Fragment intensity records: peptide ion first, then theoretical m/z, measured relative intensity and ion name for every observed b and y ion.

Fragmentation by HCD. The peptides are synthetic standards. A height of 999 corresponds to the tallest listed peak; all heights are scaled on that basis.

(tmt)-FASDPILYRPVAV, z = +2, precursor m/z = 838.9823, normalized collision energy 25
	ion 650.335: 999 (b4)
	ion 1027.630: 769 (y9)
	ion 646.864: 190 (b9^2)
	ion 377.239: 80 (b1)
	ion 780.443: 80 (b12^2)
	ion 448.276: 60 (b2)
	ion 860.472: 50 (b6)
	ion 385.245: 40 (y4)
	ion 744.924: 40 (b11^2)
	ion 1300.726: 40 (y12)
	ion 535.308: 30 (b3)
	ion 704.409: 30 (y6)
	ion 817.493: 30 (y7)
	ion 973.556: 30 (b7)
	ion 1229.689: 30 (y11)
	ion 541.346: 20 (y5)
	ion 1142.657: 20 (y10)
	ion 1136.619: 10 (b8)

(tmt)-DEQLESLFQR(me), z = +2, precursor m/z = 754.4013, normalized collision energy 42
	ion 189.135: 999 (y1)
	ion 345.197: 539 (b1)
	ion 602.298: 380 (b3)
	ion 474.240: 270 (b2)
	ion 931.457: 230 (b6)
	ion 844.425: 200 (b5)
	ion 715.382: 170 (b4)
	ion 664.378: 120 (y5)
	ion 317.193: 80 (y2)
	ion 1163.605: 80 (y9)
	ion 1044.541: 60 (b7)
	ion 464.262: 40 (y3)
	ion 793.420: 40 (y6)
	ion 906.504: 40 (y7)
	ion 577.346: 30 (y4)
	ion 1034.563: 30 (y8)
	ion 1191.609: 20 (b8)

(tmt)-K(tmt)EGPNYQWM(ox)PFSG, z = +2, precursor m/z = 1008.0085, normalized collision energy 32
	ion 638.359: 999 (b7^2)
	ion 731.398: 709 (b8^2)
	ion 804.916: 500 (b9^2)
	ion 407.193: 440 (y4)
	ion 1275.710: 230 (b7)
	ion 716.471: 160 (b2)
	ion 574.329: 150 (b6^2)
	ion 587.428: 140 (b1)
	ion 1461.789: 100 (b8)
	ion 310.140: 90 (y3)
	ion 984.588: 90 (b5)
	ion 1147.651: 90 (b6)
	ion 554.228: 60 (y5)
	ion 926.976: 40 (b11^2)
	ion 1608.824: 40 (b9)
	ion 163.071: 20 (y2)
	ion 970.492: 20 (b12^2)

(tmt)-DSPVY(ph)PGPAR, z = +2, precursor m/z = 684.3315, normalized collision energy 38
	ion 345.197: 999 (b1)
	ion 175.119: 619 (y1)
	ion 432.229: 599 (b2)
	ion 497.283: 529 (y5)
	ion 628.350: 490 (b4)
	ion 871.380: 430 (b5)
	ion 1023.466: 380 (y9)
	ion 343.209: 330 (y3)
	ion 936.434: 280 (y8)
	ion 1025.454: 170 (b7)
	ion 740.313: 90 (y6)
	ion 1193.544: 90 (b9)
	ion 246.156: 60 (y2)
	ion 400.230: 60 (y4)
	ion 529.282: 40 (b3)
	ion 468.721: 30 (y8^2)
	ion 839.381: 30 (y7)
	ion 968.433: 20 (b6)
	ion 1122.507: 20 (b8)

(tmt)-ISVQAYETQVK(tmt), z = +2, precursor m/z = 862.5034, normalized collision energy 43
	ion 430.286: 999 (b2)
	ion 343.254: 759 (b1)
	ion 376.276: 669 (y1)
	ion 657.413: 609 (b4)
	ion 529.355: 400 (b3)
	ion 728.450: 330 (b5)
	ion 475.344: 290 (y2)
	ion 704.450: 150 (y4)
	ion 603.403: 110 (y3)
	ion 891.514: 110 (b6)
	ion 1020.556: 80 (b7)
	ion 833.493: 60 (y5)
	ion 996.556: 50 (y6)
	ion 1121.604: 40 (b8)
	ion 1067.593: 30 (y7)
	ion 1195.652: 20 (y8)
	ion 1249.663: 20 (b9)

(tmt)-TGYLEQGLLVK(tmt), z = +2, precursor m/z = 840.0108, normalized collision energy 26
	ion 376.276: 999 (y1)
	ion 793.429: 480 (b5)
	ion 1303.746: 460 (b10)
	ion 475.344: 390 (y2)
	ion 758.534: 390 (y5)
	ion 886.592: 350 (y6)
	ion 664.387: 320 (b4)
	ion 551.303: 310 (b3)
	ion 588.428: 310 (y3)
	ion 921.488: 310 (b6)
	ion 1204.677: 300 (b9)
	ion 1091.593: 280 (b8)
	ion 1015.635: 270 (y7)
	ion 331.218: 250 (b1)
	ion 1128.719: 200 (y8)
	ion 1348.804: 150 (y10)
	ion 978.509: 140 (b7)
	ion 388.239: 100 (b2)
	ion 701.512: 90 (y4)
	ion 1291.782: 50 (y9)

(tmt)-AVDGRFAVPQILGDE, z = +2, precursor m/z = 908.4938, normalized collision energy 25
	ion 834.967: 999 (b14^2)
	ion 515.303: 889 (b3)
	ion 748.943: 519 (b12^2)
	ion 771.388: 400 (y7)
	ion 1301.685: 330 (y12)
	ion 1045.599: 280 (b8)
	ion 692.401: 260 (b11^2)
	ion 777.454: 180 (b13^2)
	ion 400.276: 160 (b2)
	ion 301.207: 90 (b1)
	ion 635.859: 90 (b10^2)
	ion 523.303: 50 (b8^2)
	ion 433.193: 40 (y4)
	ion 546.277: 40 (y5)
	ion 870.457: 40 (y8)
	ion 946.531: 40 (b7)
	ion 1416.712: 30 (y13)
	ion 263.087: 20 (y2)
	ion 473.769: 20 (b7^2)
	ion 571.830: 20 (b9^2)
	ion 572.324: 20 (b4)
	ion 728.425: 20 (b5)
	ion 1515.780: 20 (y14)
	ion 320.109: 10 (y3)
	ion 674.336: 10 (y6)

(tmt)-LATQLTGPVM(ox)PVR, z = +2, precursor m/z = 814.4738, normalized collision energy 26
	ion 343.254: 999 (b1)
	ion 414.291: 719 (b2)
	ion 756.482: 689 (b5)
	ion 857.529: 639 (b6)
	ion 643.398: 559 (b4)
	ion 1285.693: 519 (y12)
	ion 515.339: 460 (b3)
	ion 872.466: 440 (y8)
	ion 175.119: 410 (y1)
	ion 1257.707: 360 (b10)
	ion 771.418: 350 (y7)
	ion 914.551: 350 (b7)
	ion 1214.656: 310 (y11)
	ion 1110.672: 300 (b9)
	ion 985.550: 250 (y9)
	ion 371.240: 240 (y3)
	ion 1113.609: 230 (y10)
	ion 1453.829: 150 (b12)
	ion 714.397: 140 (y6)
	ion 518.276: 70 (y4)

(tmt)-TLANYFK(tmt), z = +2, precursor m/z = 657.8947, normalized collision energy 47
	ion 331.218: 999 (b1)
	ion 444.302: 470 (b2)
	ion 376.276: 380 (y1)
	ion 515.339: 350 (b3)
	ion 629.382: 300 (b4)
	ion 523.344: 220 (y2)
	ion 686.407: 60 (y3)
	ion 800.450: 40 (y4)
	ion 792.445: 30 (b5)
	ion 871.488: 30 (y5)
	ion 984.572: 10 (y6)

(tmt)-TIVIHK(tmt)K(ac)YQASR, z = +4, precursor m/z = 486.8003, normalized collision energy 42
	ion 543.370: 999 (b3)
	ion 444.302: 969 (b2)
	ion 331.218: 400 (b1)
	ion 656.454: 400 (b4)
	ion 576.340: 360 (y7^2)
	ion 644.870: 280 (y8^2)
	ion 175.119: 270 (y1)
	ion 624.310: 240 (y5)
	ion 461.247: 190 (y4)
	ion 794.416: 190 (y6)
	ion 333.188: 130 (y3)
	ion 440.964: 120 (b7^3)
	ion 384.262: 90 (b6^3)
	ion 430.249: 90 (y8^3)
	ion 495.318: 90 (b8^3)
	ion 701.412: 80 (y9^2)
	ion 262.151: 70 (y2)
	ion 397.260: 70 (b5^2)
	ion 575.889: 60 (b6^2)
	ion 538.004: 30 (b9^3)
	ion 750.946: 30 (y10^2)
	ion 793.513: 30 (b5)
	ion 538.661: 20 (y11^3)
	ion 467.944: 10 (y9^3)
	ion 660.942: 10 (b7^2)
	ion 742.474: 10 (b8^2)
	ion 807.488: 10 (y11^2)

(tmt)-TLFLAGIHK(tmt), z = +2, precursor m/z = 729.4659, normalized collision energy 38
	ion 376.276: 999 (y1)
	ion 513.335: 909 (y2)
	ion 591.370: 719 (b3)
	ion 444.302: 619 (b2)
	ion 331.218: 589 (b1)
	ion 832.513: 549 (b6)
	ion 754.477: 480 (y5)
	ion 683.440: 470 (y4)
	ion 704.454: 470 (b4)
	ion 775.492: 340 (b5)
	ion 945.597: 290 (b7)
	ion 867.561: 240 (y6)
	ion 1014.630: 180 (y7)
	ion 626.419: 140 (y3)
	ion 1127.714: 120 (y8)
	ion 1082.656: 80 (b8)
	ion 507.819: 20 (y7^2)
	ion 377.742: 10 (y5^2)
	ion 434.284: 10 (y6^2)

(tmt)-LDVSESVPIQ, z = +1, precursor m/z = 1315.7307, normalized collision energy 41
	ion 458.281: 999 (b2)
	ion 773.424: 380 (b5)
	ion 644.382: 290 (b4)
	ion 557.350: 230 (b3)
	ion 343.254: 170 (b1)
	ion 860.456: 170 (b6)
	ion 147.076: 60 (y1)
	ion 260.160: 30 (y2)
	ion 357.213: 10 (y3)

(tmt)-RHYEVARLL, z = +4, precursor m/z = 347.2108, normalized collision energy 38
	ion 472.324: 999 (y4)
	ion 408.222: 779 (b4^2)
	ion 386.271: 768 (b1)
	ion 262.169: 758 (b2^2)
	ion 343.700: 373 (b3^2)
	ion 401.287: 362 (y3)
	ion 571.393: 220 (y5)
	ion 193.639: 187 (b1^2)
	ion 245.186: 143 (y2)
	ion 381.219: 121 (b7^3)
	ion 493.274: 121 (b6^2)
	ion 457.756: 110 (b5^2)
	ion 523.330: 99 (b2)
	ion 132.102: 66 (y1)
	ion 175.115: 66 (b2^3)
	ion 272.484: 33 (b4^3)
	ion 815.436: 33 (b4)
	ion 686.394: 22 (b3)
	ion 700.435: 22 (y6)

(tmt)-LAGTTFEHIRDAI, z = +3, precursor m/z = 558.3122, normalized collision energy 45
	ion 471.313: 999 (b3)
	ion 572.361: 839 (b4)
	ion 343.254: 829 (b1)
	ion 414.291: 699 (b2)
	ion 474.267: 609 (y4)
	ion 587.351: 579 (y5)
	ion 673.408: 549 (b5)
	ion 724.410: 519 (y6)
	ion 853.453: 220 (y7)
	ion 362.709: 180 (y6^2)
	ion 132.102: 120 (y1)
	ion 949.519: 120 (b7)
	ion 820.477: 90 (b6)
	ion 1000.521: 90 (y8)
	ion 543.793: 50 (b8^2)
	ion 203.139: 30 (y2)
	ion 735.899: 30 (b11^2)
	ion 1101.569: 30 (y9)
	ion 318.166: 20 (y3)
	ion 551.288: 20 (y9^2)
	ion 678.385: 20 (b10^2)
	ion 427.230: 10 (y7^2)